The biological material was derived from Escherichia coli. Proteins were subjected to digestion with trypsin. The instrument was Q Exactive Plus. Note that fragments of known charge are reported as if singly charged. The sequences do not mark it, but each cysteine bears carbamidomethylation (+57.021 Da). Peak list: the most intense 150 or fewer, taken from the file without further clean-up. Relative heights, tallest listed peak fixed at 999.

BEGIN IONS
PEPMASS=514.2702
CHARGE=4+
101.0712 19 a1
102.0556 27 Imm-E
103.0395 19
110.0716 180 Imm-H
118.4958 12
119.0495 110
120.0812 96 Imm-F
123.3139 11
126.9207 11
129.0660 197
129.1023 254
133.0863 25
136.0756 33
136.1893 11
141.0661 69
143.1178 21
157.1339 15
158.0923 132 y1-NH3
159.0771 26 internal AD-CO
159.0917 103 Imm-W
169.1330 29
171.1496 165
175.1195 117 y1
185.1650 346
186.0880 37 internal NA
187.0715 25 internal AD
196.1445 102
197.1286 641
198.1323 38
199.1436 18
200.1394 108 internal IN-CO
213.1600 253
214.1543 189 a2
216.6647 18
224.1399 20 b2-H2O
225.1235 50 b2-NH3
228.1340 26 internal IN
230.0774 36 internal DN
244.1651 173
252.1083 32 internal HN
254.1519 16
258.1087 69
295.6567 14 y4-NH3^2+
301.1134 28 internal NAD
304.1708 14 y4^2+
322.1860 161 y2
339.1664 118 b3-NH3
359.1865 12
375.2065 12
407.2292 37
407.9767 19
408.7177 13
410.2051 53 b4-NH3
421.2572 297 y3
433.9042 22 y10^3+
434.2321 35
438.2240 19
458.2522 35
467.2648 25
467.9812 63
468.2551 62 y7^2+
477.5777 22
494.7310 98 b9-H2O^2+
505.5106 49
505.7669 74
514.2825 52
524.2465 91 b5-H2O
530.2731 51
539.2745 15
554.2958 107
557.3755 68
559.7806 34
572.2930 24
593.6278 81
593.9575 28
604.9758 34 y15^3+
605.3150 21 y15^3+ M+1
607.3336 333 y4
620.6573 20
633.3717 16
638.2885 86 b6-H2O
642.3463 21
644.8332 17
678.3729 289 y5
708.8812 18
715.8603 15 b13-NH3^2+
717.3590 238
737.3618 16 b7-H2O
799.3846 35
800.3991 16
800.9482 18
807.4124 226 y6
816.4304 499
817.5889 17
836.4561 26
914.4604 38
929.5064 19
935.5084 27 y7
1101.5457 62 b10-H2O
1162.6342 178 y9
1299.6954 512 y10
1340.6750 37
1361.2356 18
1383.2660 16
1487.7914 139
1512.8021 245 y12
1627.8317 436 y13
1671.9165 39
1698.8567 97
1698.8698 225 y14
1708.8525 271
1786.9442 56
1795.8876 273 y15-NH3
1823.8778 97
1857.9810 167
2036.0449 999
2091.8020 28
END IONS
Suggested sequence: QINADNVHNLKEAWVFR (prob. 0.99)
Precursor mass error: +1.1 ppm
Share of listed intensity explained: 44%
Taxon: Escherichia coli
Measured neutral mass: 2053.052 Da
Residues whose order the peaks leave open: Q1-I2, N6-V7, N9-L10